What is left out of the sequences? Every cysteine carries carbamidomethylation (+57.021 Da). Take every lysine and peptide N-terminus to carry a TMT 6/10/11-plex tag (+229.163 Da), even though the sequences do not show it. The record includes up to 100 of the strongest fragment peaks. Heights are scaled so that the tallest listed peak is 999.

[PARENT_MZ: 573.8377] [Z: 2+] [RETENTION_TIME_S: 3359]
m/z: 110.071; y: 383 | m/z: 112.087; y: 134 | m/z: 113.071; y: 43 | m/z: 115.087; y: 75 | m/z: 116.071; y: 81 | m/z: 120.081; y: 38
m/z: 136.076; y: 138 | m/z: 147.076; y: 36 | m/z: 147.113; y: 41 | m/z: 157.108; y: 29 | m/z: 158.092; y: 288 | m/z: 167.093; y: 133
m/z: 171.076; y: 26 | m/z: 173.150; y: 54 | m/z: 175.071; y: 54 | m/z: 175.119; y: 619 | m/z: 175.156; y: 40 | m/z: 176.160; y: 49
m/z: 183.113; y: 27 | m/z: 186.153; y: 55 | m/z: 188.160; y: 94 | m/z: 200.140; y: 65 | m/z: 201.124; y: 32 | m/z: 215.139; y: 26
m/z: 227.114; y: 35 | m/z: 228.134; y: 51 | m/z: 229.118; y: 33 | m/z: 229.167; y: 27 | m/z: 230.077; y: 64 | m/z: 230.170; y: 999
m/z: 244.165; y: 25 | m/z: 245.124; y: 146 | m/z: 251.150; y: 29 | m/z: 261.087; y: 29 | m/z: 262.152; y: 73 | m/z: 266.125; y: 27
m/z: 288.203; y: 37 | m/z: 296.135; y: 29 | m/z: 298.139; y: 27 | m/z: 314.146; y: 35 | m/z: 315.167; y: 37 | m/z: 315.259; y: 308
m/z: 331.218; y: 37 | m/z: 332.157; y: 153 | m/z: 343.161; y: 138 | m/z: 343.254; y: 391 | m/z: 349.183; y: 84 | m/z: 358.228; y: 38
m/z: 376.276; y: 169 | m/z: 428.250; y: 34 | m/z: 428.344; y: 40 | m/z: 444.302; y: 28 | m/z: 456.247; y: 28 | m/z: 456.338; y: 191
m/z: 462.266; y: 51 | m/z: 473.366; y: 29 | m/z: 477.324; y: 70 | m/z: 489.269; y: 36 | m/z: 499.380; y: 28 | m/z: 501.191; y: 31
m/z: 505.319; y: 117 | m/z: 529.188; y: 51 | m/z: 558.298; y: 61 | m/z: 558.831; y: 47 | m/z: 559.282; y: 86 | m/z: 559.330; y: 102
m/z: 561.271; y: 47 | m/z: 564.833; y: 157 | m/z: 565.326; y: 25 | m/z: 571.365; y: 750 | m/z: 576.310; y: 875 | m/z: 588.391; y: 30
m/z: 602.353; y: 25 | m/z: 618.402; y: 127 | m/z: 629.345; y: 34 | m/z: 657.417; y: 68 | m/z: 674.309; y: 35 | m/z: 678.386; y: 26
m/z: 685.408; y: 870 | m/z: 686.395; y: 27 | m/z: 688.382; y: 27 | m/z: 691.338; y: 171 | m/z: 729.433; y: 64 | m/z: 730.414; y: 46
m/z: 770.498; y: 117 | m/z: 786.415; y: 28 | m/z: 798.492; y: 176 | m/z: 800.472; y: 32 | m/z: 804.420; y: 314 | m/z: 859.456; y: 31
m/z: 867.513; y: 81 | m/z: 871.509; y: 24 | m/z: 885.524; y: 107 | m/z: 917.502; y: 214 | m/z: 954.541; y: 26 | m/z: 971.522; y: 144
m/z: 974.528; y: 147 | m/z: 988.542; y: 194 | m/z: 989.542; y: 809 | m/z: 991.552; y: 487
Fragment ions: 112.087 -> immonium R-NH3, 147.076 -> int. SS-CO, 157.108 -> y1-H2O+, 158.092 -> y1-NH3+, 175.071 -> int. SS, 175.119 -> y1+, 183.113 -> int. IS-H2O, 200.140 -> int. NI-CO, 201.124 -> int. IS, 228.134 -> int. NI, 229.118 -> int. ID, 230.077 -> int. DN, 230.170 -> whole tag, 245.124 -> y2-NH3+, 262.152 -> y2+, 315.167 -> int. NIS, 315.259 -> a1+, 332.157 -> y3-NH3+, 343.161 -> int. IDN, 343.254 -> b1+, 349.183 -> y3+, 428.344 -> a2+, 456.247 -> int. IDNI, 456.338 -> b2+, 462.266 -> y4+, 558.298 -> y5-H2O+, 559.282 -> y5-NH3+, 564.833 -> p-H2O++, 565.326 -> p-NH3++, 571.365 -> b3+, 576.310 -> y5+, 657.417 -> a4+, 674.309 -> y6-NH3+, 685.408 -> b4+, 691.338 -> y6+, 770.498 -> a5+, 786.415 -> y7-H2O+, 798.492 -> b5+, 804.420 -> y7+, 867.513 -> b6-H2O+, 885.524 -> b6+, 954.541 -> b7-H2O+
Peptide matches: {"LIDNISSR": "very high, 99%"}
Formula: C46[13C]4H88N13[15N]O16
Calculated mass: 1145.6607 Da
Share of listed intensity explained: 62%
Backbone bonds with an ion: 7 of 7
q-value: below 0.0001
From protein: Small ribosomal subunit protein mS27 (MRPS27, Q92552)
Location: 75-82
Organism: Homo sapiens
Order not shown by the fragments: none

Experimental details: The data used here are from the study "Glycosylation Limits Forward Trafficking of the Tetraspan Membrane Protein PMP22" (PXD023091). In terms of species, the sample is from Homo sapiens. The study asks how N-glycosylation and ER quality control factors limit plasma membrane trafficking of PMP22 and its Charcot-Marie-Tooth disease variants. Myc-tagged wild type, glycosylation-deficient N41Q and unstable L16P PMP22 were expressed in HEK293 cells and co-immunoprecipitated with anti-myc beads; interacting proteins were quantified by TMT 6-plex against mock (untagged) controls. The sample: strain: HEK293; material: cell lysate; treatment: anti-myc co-immunoprecipitation (PMP22 bait); extract: anti-myc immunoprecipitate; method: TMT 6-plex, MudPIT LC-MS/MS. Digest: trypsin. Fragment ions were generated by HCD.